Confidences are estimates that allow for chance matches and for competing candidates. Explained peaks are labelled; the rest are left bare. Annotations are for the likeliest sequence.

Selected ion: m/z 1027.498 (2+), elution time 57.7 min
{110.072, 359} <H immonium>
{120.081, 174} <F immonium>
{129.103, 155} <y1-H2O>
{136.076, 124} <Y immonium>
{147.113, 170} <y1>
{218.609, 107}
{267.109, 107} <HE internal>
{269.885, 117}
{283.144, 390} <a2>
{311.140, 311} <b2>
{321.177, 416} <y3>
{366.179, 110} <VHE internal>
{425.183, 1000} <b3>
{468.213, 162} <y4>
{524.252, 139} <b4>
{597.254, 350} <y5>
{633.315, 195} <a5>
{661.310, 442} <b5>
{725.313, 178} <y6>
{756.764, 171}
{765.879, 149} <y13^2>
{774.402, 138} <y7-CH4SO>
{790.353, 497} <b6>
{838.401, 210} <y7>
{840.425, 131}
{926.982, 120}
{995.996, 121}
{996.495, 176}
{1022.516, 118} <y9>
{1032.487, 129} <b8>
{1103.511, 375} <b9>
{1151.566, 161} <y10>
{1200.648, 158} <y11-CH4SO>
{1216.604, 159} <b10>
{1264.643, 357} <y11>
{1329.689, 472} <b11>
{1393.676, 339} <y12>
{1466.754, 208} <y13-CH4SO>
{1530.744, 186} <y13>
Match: YFNVHELEALLQEM(ox)SSK (confident, 99%)
Monoisotopic mass: 2052.9826 Da; Share of listed intensity explained: 90%; Bond coverage: 14 of 16; Protein's organism: Homo sapiens; Measured neutral mass: 2052.981 Da

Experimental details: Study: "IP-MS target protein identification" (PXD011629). Antibody cross-linked to CNBr-activated Sepharose 4B, pull-down from membrane or nuclear extracts; target band excised from Coomassie-stained SDS-PAGE, in-gel digested; LC-MS/MS on Q Exactive or LTQ Orbitrap Velos. Recorded for this sample: material: SDS-PAGE gel band of immunoprecipitate; treatment: immunoprecipitation with monoclonal antibody; extract: antibody pull-down, in-gel digest. Proteins were subjected to digestion with trypsin. Spectra were acquired by HCD fragmentation.